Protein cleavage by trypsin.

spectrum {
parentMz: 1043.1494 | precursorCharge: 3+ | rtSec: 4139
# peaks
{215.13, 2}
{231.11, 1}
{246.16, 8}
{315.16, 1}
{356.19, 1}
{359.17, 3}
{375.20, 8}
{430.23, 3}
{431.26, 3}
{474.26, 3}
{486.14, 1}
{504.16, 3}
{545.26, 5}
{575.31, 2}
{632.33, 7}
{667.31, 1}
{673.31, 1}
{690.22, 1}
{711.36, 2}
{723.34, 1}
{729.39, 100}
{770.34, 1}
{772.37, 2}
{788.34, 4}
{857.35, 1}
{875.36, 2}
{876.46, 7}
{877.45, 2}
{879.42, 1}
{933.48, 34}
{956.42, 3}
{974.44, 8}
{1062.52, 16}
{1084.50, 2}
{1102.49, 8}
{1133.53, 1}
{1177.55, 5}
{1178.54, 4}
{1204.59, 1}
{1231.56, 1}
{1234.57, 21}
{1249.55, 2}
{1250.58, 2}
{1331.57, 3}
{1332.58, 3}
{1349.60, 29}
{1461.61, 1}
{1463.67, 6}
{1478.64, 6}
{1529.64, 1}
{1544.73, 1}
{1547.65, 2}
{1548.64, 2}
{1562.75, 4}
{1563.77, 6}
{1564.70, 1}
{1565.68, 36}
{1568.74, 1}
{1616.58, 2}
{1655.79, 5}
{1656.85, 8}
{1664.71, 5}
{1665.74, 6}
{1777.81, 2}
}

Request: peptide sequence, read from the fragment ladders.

Converting the precursor at m/z 1043.1494 (3+) to neutral mass gives 3126.426 Da.

y ladder, starting at 19.018 for water plus a proton, read from the C-terminus:
y2 246.16: +227.14 = perhaps A + R, or L/I + N, or Q + V (order unknown)
y3 375.20: +129.04 = E
y4 474.26: +99.06 = V
y5 575.31: +101.05 = T
y6 632.33: +57.02 = G
y7 729.39: +97.06 = P
y8 876.46: +147.07 = F
y9 933.48: +57.02 = G
y10 1062.52: +129.04 = E
y11 1177.55: +115.03 = D
y12 1234.57: +57.02 = G
y13 1349.60: +115.03 = D
y14 1478.64: +129.04 = E
y15 1565.68: +87.04 = S
Last y -> MH+ (whole peptide): 1561.75 = a gap that this step does not resolve

b series, N-terminal end first, starting from the mass of a proton (1.007):
b(n) 430.23: +429.22 = a gap that this step does not resolve
b(n) 545.26: +115.03 = D
b(n) 788.34: +243.08 = perhaps D + Q, or E + N (order unknown)
b(n) 875.36: +87.02 = S
b(n) 974.44: +99.08 = V
b(n) 1102.49: +128.05 = Q
b(n) 1249.55: +147.06 = F
b(n) 1463.67: +214.12 = perhaps L/I + T (order unknown)
b(n) 1562.75: +99.08 = V

Sequence with mass gaps: <gap 429.22>D<gap 243.08>SVQF<gap 214.12>VSEDGDEGFPGTVE<gap 227.14>.

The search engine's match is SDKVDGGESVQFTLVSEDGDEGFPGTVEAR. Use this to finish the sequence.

429.22 Da is SDKV, whose residues add up to 429.222.
243.08 Da is GGE, whose residues add up to 243.086.
214.12 Da is TL, whose residues add up to 214.132.
227.14 Da is AR, whose residues add up to 227.138.
Total: 3126.427 Da calculated, 3126.426 Da from the precursor.

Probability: 0.99
Fragment ions: 729.39 -> y7 | 1565.68 -> y15 | 933.48 -> y9 | 1349.60 -> y13 | 1234.57 -> y12 | 1062.52 -> y10 | 974.44 -> b10 | 246.16 -> y2 | 375.20 -> y3 | 1102.49 -> b11 | 632.33 -> y6 | 876.46 -> y8 | 1463.67 -> b14 | 1478.64 -> y14 | 1177.55 -> y11 | 545.26 -> b5 | 1664.71 -> y16 | 788.34 -> b8 | 1562.75 -> b15 | 474.26 -> y4 | 1332.58 -> y13-NH3 | 430.23 -> b4 | 1331.57 -> y13-H2O | 956.42 -> b10-H2O | 359.17 -> int(GFPG) | 1548.64 -> y15-NH3 | 1547.65 -> y15-H2O | 1777.81 -> y17 | 1084.50 -> b11-H2O | 1249.55 -> b12 | 875.36 -> b9 | 575.31 -> y5 | 667.31 -> b13-NH3^2 | 1461.61 -> y14-NH3 | 315.16 -> int(SVQ) | 857.35 -> b9-H2O | 1544.73 -> b15-H2O | 356.19 -> y7-H2O^2 | 770.34 -> b8-H2O | 723.34 -> b14-H2O^2 | 1231.56 -> b12-H2O